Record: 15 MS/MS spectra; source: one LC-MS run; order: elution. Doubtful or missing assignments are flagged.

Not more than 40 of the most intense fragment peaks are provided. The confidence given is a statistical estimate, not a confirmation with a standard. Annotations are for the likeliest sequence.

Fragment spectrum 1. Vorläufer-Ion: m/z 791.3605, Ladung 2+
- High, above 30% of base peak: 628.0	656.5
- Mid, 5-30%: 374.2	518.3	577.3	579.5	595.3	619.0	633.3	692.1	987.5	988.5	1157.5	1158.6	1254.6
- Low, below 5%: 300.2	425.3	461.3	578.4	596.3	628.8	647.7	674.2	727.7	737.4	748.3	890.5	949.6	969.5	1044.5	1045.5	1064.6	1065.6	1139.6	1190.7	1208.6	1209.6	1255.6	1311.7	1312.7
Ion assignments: -
Possible identities: unidentified

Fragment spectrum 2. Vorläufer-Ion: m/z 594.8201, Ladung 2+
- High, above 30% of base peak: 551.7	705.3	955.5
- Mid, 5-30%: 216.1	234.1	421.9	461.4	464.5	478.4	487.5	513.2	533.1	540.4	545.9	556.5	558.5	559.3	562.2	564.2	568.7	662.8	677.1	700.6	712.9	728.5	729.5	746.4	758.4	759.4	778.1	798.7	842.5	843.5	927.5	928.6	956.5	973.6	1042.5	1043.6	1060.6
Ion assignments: b2 at 216.1, y2 at 234.1, y4 at 461.4, b8(2+) or y8-H2O(2+) at 478.4, y8(2+) at 487.5, y9(2+) at 551.7, b6 or y6-H2O at 728.5, y6 at 746.4, b7 at 842.5, b7 isotope at 843.5, a8 at 927.5, b8 at 955.5, y8 at 973.6, b9 at 1042.5, b9 isotope at 1043.6
Possible identities:
* SQNIRENISK, 95%
PTMs: none | Chemical formula: C48H85N17O18 | Backbone bonds with an ion: 7 of 9 | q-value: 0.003 | Protein match: Transcription termination/antitermination protein NusA (nusA, Q5ZZV4) | Residues: 487-496 | Species: Mesomycoplasma hyopneumoniae

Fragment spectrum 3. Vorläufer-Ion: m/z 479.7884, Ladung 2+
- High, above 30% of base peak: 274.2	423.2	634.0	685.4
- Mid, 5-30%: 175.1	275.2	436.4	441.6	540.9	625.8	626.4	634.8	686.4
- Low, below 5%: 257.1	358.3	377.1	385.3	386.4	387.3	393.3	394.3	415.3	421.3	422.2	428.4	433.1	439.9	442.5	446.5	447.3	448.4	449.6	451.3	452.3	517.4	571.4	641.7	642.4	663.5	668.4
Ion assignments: -
Possible identities: unassigned

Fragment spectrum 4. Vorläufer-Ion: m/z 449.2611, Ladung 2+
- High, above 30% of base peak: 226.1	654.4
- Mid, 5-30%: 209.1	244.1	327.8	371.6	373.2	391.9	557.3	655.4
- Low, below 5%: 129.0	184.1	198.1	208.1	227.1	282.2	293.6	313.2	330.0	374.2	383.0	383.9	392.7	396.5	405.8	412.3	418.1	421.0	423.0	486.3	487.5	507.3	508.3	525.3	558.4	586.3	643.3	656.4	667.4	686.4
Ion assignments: b2-H2O at 226.1, b2 at 244.1, y6(2+) at 327.8, y3 at 373.2, y3 isotope at 374.2, y7(2+) at 391.9, y4 at 486.3, y4 isotope at 487.5, b5-H2O at 507.3, b5 at 525.3, y5 at 557.3, y5 isotope at 558.4, y6 at 654.4, y6 isotope at 655.4
Possible identities:
* DKPAIPTR, 95%
PTMs: none | Chemical formula: C39H68N12O12 | Backbone bonds with an ion: 5 of 7 | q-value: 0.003 | Protein match: Large ribosomal subunit protein uL24 (rplX, Q601K3) | Residues: 79-86 | Species: Mesomycoplasma hyopneumoniae

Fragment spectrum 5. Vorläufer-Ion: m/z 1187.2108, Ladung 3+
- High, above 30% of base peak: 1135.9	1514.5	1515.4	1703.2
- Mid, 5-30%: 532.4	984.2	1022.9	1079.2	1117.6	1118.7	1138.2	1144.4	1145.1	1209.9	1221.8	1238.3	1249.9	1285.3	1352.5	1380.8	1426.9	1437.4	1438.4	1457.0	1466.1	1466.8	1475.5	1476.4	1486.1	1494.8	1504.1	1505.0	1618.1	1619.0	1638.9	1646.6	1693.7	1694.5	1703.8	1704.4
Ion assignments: -
Possible identities: no confident match

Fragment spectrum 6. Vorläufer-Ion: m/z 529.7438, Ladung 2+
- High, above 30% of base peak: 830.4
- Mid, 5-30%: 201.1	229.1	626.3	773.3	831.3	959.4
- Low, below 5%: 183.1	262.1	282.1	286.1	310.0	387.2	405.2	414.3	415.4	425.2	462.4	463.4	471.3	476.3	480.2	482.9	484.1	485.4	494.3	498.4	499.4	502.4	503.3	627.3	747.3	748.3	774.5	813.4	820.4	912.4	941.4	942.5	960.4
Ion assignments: a2 at 201.1, b2 at 229.1, y2 at 262.1, b3 at 286.1, a4 at 405.2, y3 at 425.2, y8-H2O(2+) at 471.3, y8(2+) at 480.2, y4-H2O at 494.3, y5 at 626.3, y5 isotope at 627.3, y6 at 773.3, y6 isotope at 774.5, y7 at 830.4, y7 isotope at 831.3, b8 at 912.4, y8-H2O at 941.4, y8 at 959.4, y8 isotope at 960.4
Possible identities:
* VEGFNSYDK, 98%
PTMs: none | Chemical formula: C47H67N11O17 | Backbone bonds with an ion: 7 of 8 | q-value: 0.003 | Protein match: DUF31 domain-containing protein (mhp244, Q601F8) | Residues: 442-450 | Species: Mesomycoplasma hyopneumoniae

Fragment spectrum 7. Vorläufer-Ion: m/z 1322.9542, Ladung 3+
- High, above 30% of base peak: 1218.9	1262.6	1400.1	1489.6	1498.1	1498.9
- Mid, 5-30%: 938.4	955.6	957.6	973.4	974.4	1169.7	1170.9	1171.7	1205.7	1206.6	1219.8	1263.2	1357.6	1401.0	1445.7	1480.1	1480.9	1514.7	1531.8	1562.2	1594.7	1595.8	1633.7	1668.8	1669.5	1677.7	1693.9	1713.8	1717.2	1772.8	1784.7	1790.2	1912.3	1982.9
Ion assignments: b9-H2O at 955.6, b9 at 973.4, b11 at 1169.7, y11 at 1205.7, y11 isotope at 1206.6, y23(2+) at 1218.9, y24(2+) at 1262.6, b13 at 1357.6, y27(2+) at 1400.1, y29(2+) at 1498.1, b15-NH3 at 1514.7, b15 at 1531.8, y30(2+) at 1562.2, y15 at 1594.7, y16 at 1693.9
Possible identities:
* GQSQSQQTQPVSTSSPQTSQNSVSNSTSSTNLALENEK, 60%

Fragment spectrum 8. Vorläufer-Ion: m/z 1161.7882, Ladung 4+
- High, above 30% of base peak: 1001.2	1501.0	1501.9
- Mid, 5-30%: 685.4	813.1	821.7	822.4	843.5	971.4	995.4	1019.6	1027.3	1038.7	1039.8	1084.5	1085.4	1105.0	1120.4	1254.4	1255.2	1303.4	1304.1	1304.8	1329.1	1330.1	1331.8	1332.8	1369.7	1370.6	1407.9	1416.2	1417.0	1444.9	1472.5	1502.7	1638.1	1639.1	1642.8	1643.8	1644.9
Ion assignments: -
Possible identities: unknown

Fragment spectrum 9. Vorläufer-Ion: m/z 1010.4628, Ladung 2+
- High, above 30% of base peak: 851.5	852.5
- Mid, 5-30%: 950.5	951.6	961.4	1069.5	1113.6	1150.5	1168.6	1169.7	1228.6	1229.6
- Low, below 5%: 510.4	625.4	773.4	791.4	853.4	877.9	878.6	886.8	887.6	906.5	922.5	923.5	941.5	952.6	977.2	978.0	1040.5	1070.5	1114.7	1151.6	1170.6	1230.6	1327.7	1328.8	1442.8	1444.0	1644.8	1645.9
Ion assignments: -
Possible identities: not identified

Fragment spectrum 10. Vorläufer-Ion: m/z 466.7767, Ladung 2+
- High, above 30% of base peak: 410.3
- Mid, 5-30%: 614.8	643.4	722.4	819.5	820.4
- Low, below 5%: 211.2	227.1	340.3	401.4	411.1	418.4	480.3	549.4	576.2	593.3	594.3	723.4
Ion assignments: b2 at 211.2, y7(2+) at 410.3, y5 at 593.3, y5 isotope at 594.3, y6 at 722.4, y6 isotope at 723.4, y7 at 819.5, y7 isotope at 820.4
Possible identities:
* IPEIFSVK, 90%
PTMs: none | Chemical formula: C45H73N9O12 | Backbone bonds with an ion: 3 of 7 | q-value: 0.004 | Protein match: Phenylalanine--tRNA ligase beta subunit (pheT, Q601U6) | Residues: 679-686 | Species: Mesomycoplasma hyopneumoniae

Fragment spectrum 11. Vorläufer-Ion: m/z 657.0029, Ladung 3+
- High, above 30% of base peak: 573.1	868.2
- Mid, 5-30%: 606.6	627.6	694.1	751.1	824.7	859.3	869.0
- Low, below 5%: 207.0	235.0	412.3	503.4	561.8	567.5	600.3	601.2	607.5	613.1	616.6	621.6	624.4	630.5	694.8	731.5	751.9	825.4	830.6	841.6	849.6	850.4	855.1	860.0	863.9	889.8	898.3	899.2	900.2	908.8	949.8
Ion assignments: y4 at 503.4, y15-H2O(3+) at 573.1, y12(2+) at 694.1, y6 at 731.5, y13(2+) at 751.1, y14(2+) at 824.7, y7 at 830.6, y15(2+) at 868.2
Possible identities:
* AYSFNVNSQQVLDDIKK, 95%
PTMs: none | Chemical formula: C87H137N23O29 | Backbone bonds with an ion: 7 of 16 | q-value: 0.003 | Protein match: YqaJ viral recombinase domain-containing protein (mhp235, Q601G7) | Residues: 206-222 | Species: Mesomycoplasma hyopneumoniae

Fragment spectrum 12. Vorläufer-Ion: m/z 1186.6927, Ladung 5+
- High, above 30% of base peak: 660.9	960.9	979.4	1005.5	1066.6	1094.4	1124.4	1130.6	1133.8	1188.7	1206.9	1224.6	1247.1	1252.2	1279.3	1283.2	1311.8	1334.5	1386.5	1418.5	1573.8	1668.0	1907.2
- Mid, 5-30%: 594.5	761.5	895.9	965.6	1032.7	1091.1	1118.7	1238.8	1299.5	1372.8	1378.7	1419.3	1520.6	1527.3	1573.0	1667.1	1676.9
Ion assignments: -
Possible identities: not identified

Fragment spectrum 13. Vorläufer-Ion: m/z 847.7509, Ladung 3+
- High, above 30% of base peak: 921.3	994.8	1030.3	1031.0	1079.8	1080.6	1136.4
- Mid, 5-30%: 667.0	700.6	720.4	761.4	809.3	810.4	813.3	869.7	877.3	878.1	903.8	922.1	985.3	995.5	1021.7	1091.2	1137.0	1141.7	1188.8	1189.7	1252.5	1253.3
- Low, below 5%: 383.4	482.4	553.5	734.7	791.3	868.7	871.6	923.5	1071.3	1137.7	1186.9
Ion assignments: -
Possible identities: unassigned

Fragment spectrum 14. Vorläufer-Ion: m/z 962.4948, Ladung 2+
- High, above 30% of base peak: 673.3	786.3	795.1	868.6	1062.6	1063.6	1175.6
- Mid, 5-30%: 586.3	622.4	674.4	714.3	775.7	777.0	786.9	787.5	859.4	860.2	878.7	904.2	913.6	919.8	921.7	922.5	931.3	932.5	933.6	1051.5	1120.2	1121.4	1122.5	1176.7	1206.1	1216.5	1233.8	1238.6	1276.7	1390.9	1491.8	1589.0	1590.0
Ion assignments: y4 at 586.3, y5 at 673.3, y5 isotope at 674.4, y6 at 786.3, y13(2+) at 795.1, y14-H2O(2+) at 859.4, y14(2+) at 868.6, y8 at 1062.6, y8 isotope at 1063.6, y9 at 1175.6, y9 isotope at 1176.7, b11-H2O at 1233.8, y10 at 1276.7, y11 at 1390.9, y12 at 1491.8, y13 at 1589.0, y13 isotope at 1590.0
Possible identities:
* TSFPTNTLLYLSTFYR, 99%
PTMs: none | Chemical formula: C91H134N20O26 | Backbone bonds with an ion: 10 of 15 | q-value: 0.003 | Protein match: Lppt protein (mhp384, Q600S0) | Residues: 591-606 | Species: Mesomycoplasma hyopneumoniae

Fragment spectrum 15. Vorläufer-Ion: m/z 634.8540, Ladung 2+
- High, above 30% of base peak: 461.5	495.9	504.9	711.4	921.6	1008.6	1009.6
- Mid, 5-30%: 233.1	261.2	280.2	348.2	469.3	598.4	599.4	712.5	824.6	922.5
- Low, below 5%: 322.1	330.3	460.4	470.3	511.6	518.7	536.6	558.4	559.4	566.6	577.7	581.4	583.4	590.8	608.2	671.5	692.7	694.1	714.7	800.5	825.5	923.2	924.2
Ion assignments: a2 at 233.1, b2 at 261.2, y2 at 322.1, b3-H2O at 330.3, b3 at 348.2, y7(2+) at 461.5, y3 at 469.3, y3 isotope at 470.3, y8-H2O(2+) at 495.9, y8(2+) at 504.9, b5 at 558.4, y4-NH3 at 581.4, y4 at 598.4, y4 isotope at 599.4, b6 at 671.5, y5 at 711.4, y5 isotope at 712.5, b7 at 800.5, y6 at 824.6, y6 isotope at 825.5, y7 at 921.6, y7 isotope at 922.5, y8 at 1008.6, y8 isotope at 1009.6
Possible identities:
* FLSPIIEFFR, 95%
PTMs: none | Chemical formula: C64H93N13O14 | Backbone bonds with an ion: 7 of 9 | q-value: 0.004 | Protein match: lipoate--protein ligase (FEF30_01705, A0ABD4SXF0) | Residues: 102-111 | Species: Mesomycoplasma hyopneumoniae

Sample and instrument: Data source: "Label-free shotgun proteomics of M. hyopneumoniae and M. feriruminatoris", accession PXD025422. Organisms in this study: Mesomycoplasma hyopneumoniae 232 and Mycoplasma feriruminatoris. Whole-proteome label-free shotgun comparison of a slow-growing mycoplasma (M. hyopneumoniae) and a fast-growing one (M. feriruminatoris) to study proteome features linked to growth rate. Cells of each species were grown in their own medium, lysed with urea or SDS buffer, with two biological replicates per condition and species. Recorded for this sample: strain: 232; material: cells; medium: Hayflick medium without glucose with 0.5% sodium pyruvate; time: 48 h growth. Peptides were generated by digestion with trypsin. Spectra from LTQ Orbitrap Velos, fragmentation method CID. Low-resolution MS/MS; allow 0.5 m/z on fragment masses.